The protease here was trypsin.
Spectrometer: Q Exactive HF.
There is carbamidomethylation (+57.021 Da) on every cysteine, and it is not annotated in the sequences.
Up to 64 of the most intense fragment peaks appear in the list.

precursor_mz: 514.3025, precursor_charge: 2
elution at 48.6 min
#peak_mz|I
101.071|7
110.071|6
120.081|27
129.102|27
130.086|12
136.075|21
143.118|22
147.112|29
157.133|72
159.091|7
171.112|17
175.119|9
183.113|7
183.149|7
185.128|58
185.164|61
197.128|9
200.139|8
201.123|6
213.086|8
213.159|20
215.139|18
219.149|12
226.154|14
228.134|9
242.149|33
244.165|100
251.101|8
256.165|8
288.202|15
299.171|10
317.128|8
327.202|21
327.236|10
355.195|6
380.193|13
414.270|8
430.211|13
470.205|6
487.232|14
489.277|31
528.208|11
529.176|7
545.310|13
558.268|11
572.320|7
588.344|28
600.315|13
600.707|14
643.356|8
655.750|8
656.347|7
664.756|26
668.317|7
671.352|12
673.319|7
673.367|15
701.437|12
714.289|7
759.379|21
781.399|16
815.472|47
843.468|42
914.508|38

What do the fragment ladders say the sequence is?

The precursor, m/z 514.3025 with charge state 2+, has neutral mass 1026.590 Da.

With water plus a proton (19.018) as the starting point, the y ladder from the C-terminus reads:
y1 147.112: +128.094 = K
y2 244.165: +97.053 = P
y4 414.270: +170.105 = maybe A + V, or G + L/I; order not shown
y5 545.310: +131.040 = M
y6 673.367: +128.057 = Q
y8 843.468: +170.101 = maybe A + V, or G + L/I; order not shown
y9 914.508: +71.040 = A
Between the last y ion and the whole peptide (MH+): 113.09 = L/I

Reading from the N-terminal end, the b series starts at a proton (1.007):
b2 185.128: +184.121 = maybe A + L/I; order not shown
b3 242.149: +57.021 = G
b? 671.352: +429.203 = a gap (residues unknown)
MH+ minus water minus the last b ion: 338.24 = a gap (residues unknown)

The complement of y 673.367 lies 113.09 from b 242.149: L/I
The complement of y 414.270 lies 57.02 from b 671.352: G
The complement of y 244.165 lies 113.09 from b 671.352: L/I

matched_peptide = IAGIQMGIPK; calculated_mass = 1026.590 Da. The ladders do not distinguish L from I.

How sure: 0.99
Labelled peaks:
- 101.071: immonium Q
- 129.102: y1-H2O
- 130.086: y1-NH3
- 147.112: y1
- 157.133: a2
- 185.128: b2
- 226.154: y2-H2O
- 242.149: b3
- 244.165: y2
- 299.171: int(GIQ)
- 317.128: int(QMG)
- 414.270: y4
- 430.211: int(GIQM)
- 545.310: y5
- 643.356: a7
- 656.347: y6-NH3
- 671.352: b7
- 673.367: y6
- 843.468: y8
- 914.508: y9